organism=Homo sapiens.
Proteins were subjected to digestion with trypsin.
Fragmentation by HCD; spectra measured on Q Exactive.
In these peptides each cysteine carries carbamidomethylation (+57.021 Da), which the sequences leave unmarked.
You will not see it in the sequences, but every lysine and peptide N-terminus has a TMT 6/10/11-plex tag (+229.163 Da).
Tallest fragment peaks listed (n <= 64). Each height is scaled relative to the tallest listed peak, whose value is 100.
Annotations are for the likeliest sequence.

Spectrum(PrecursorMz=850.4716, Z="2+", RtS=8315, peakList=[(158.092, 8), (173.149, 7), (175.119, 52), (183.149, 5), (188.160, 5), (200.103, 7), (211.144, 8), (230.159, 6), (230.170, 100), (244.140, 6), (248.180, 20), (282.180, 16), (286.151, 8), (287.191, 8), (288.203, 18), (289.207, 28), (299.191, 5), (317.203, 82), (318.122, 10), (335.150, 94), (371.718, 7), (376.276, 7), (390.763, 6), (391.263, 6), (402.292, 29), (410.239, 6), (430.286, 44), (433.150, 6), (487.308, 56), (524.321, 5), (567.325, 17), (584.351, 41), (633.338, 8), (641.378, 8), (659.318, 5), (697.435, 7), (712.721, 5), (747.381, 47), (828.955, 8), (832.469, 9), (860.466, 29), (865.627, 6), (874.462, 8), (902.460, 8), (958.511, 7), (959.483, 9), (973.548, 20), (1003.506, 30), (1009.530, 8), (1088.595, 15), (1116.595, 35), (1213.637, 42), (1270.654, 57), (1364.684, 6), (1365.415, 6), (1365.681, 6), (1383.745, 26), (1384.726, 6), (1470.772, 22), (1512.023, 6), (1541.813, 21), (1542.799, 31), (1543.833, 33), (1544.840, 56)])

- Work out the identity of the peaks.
  y1-NH3 = 158.09, y1 = 175.12, int. LP-CO = 183.15, int. AQ = 200.10, int. LP = 211.14, intact tag = 230.17, int. PLA = 282.18, y2-NH3 = 286.15, a1 = 289.21, b1 = 317.20, a2 = 402.29, int. PLAQ = 410.24, b2 = 430.29, b3 = 487.31, y5-NH3 = 567.33, b5 = 641.38, y6 = 697.44, a7 = 874.46, b7 = 902.46, y8 = 958.51, b8 = 1003.51, a9 = 1088.60, b9 = 1116.60, b10 = 1213.64, y12 = 1270.65, y13 = 1383.75

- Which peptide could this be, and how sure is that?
  SLGPGTCTLPLAQR (0.99)